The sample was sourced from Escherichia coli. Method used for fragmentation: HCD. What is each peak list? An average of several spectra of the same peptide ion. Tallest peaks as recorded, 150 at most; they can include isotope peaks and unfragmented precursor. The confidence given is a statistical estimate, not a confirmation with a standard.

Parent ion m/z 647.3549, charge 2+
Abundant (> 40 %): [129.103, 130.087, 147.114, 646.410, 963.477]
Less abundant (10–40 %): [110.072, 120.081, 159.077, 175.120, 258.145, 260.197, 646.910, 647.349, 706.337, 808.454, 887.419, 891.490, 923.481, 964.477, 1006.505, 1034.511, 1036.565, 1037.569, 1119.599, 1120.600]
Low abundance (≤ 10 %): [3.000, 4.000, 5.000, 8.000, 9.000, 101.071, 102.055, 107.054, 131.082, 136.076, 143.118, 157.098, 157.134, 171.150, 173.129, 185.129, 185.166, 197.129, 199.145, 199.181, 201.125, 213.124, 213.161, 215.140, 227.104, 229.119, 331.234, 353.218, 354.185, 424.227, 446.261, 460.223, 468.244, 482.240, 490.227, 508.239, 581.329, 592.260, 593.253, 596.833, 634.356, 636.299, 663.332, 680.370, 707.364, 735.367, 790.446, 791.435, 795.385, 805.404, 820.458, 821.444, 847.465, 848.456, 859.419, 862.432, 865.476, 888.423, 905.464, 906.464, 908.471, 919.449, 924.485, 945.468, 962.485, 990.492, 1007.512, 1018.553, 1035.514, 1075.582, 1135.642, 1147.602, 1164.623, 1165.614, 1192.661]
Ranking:
1) TGVLDQVLDALK with a sodium ion in place of a proton (+21.982 Da); the site is not settled - 99%
Organism: Escherichia coli
Explained peaks:
m/z 963.48: b9
m/z 147.11: y1
m/z 130.09: y1-NH3
m/z 129.10: y1-H2O
m/z 1036.57: y9
m/z 1119.60: a11
m/z 964.48: b9+i
m/z 159.08: b2
m/z 1034.51: b10
m/z 923.48: y8
m/z 258.15: b3
m/z 260.20: y2
m/z 1120.60: a11+i
m/z 647.35: precursor^2
m/z 1037.57: y9+i
m/z 924.49: y8+i
m/z 1035.51: b10+i
m/z 508.24: b5
m/z 331.23: y3
m/z 131.08: a2
m/z 735.37: b7
m/z 707.36: a7
m/z 1018.55: y9-H2O
m/z 905.46: y8-H2O
m/z 1192.66: y11
m/z 157.13: int AL-CO
m/z 636.30: b6
m/z 185.17: int VL-CO
m/z 848.46: b8
m/z 1135.64: y10
m/z 446.26: y4
m/z 906.46: y8-H2O+i
m/z 945.47: b9-H2O
m/z 820.46: a8
m/z 229.12: int LD
m/z 201.13: int LD-CO
m/z 101.07: imm(Q)
m/z 1147.60: b11
m/z 353.22: b4-H2O
m/z 490.23: b5-H2O
m/z 157.10: int GV
m/z 213.16: int VL
m/z 596.83: y11^2
m/z 185.13: int AL